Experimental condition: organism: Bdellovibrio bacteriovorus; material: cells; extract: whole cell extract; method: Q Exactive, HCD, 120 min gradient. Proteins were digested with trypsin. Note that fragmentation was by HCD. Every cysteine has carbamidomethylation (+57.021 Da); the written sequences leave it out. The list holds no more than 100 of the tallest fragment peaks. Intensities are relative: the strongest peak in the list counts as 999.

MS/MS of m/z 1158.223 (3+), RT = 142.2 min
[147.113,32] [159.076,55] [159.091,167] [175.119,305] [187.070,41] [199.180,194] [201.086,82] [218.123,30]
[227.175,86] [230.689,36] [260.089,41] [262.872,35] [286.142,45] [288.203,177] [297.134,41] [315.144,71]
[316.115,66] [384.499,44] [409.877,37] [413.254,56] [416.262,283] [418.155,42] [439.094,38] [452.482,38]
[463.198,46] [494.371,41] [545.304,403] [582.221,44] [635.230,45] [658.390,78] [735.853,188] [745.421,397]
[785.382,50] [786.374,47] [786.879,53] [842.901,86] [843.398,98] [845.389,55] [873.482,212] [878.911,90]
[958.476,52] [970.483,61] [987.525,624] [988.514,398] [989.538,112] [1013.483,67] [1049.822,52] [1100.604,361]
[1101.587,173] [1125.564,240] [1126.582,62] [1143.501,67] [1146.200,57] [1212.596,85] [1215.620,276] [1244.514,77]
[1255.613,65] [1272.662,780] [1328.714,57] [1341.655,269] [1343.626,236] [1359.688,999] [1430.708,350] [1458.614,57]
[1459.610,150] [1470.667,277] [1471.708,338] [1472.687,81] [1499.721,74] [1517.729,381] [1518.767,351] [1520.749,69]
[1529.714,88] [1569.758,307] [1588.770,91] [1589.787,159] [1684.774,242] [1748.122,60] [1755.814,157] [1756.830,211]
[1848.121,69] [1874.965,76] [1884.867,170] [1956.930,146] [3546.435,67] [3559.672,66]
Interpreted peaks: y12 = 1359.69, y11 = 1272.66, y8 = 987.53, y4 = 545.30, y6 = 745.42, y14 = 1517.73, y9 = 1100.60, y13 = 1430.71, b13 = 1569.76, y1 = 175.12, y3 = 416.26, b12 = 1470.67, y10 = 1215.62, b11 = 1341.66, b14 = 1684.77, b9 = 1125.56, y7 = 873.48, b15 M+1 = 1756.83, a2 = 199.18, b12^2 = 735.85, y2 = 288.20, b16 = 1884.87, immonium W = 159.09, y15 M+1 = 1589.79, b15 = 1755.81, b14^2 M+1 = 843.40, y15 = 1588.77, b2 = 227.18, b14^2 = 842.90, b10 = 1212.60, int AE = 201.09, y5 = 658.39, y14-H2O = 1499.72, int DAE = 316.12, y11-NH3 = 1255.61, y8-NH3 = 970.48, b3 = 413.25, int AS = 159.08, y15-NH3^2 M+1 = 786.88, b13^2 = 785.38, y15-NH3^2 = 786.37, int WEF = 463.20, int VDA = 286.14, int SGD = 260.09, int AD = 187.07
Ranked matches:
* IIWEFADHLSEEVDAEASASGDINQSLEQLR (0.99)
Mods: none
Share of listed intensity explained: 72%
Cleavages seen: 24 of 30
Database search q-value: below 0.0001
Protein: diguanylate cyclase (B9G79_11600, A0A1Z3N9L6)
Species: Bdellovibrio bacteriovorus
Residues whose order the peaks leave open: E4-L9